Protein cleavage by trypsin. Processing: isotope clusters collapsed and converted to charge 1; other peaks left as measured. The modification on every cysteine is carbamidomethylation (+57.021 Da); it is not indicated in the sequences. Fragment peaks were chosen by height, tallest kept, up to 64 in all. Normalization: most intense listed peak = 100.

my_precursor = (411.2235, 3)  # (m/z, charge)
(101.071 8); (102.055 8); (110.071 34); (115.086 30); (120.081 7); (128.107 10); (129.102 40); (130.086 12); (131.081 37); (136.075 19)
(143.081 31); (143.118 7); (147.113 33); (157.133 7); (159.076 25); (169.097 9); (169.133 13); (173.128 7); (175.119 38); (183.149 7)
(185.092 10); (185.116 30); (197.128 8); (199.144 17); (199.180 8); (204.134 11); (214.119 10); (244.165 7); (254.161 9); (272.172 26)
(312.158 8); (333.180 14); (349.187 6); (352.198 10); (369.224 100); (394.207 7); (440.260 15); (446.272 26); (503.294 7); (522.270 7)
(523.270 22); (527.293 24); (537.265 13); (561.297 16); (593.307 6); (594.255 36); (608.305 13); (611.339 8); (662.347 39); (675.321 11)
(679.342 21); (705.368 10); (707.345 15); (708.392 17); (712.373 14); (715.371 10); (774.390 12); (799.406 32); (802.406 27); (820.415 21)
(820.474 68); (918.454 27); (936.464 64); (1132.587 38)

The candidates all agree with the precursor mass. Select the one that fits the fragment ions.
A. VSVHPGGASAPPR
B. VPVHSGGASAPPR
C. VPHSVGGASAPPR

B - VPVHSGGASAPPR. A count of matched b and y ions gives 10 for A, 12 for B and 10 for C.

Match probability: 99%
Peaks accounted for:
* 110.071 = imm(H)
* 169.133 = a2+
* 175.119 = y1+
* 185.116 = y3++
* 197.128 = b2+
* 254.161 = y2-H2O+
* 272.172 = y2+
* 352.198 = y3-NH3+
* 369.224 = y3+
* 440.260 = y4+
* 527.293 = y5+
* 705.368 = b8+
* 712.373 = y8+
* 774.390 = b9-H2O+
* 799.406 = y9+
* 918.454 = y10-H2O+
* 936.464 = y10+
* 1132.587 = y12+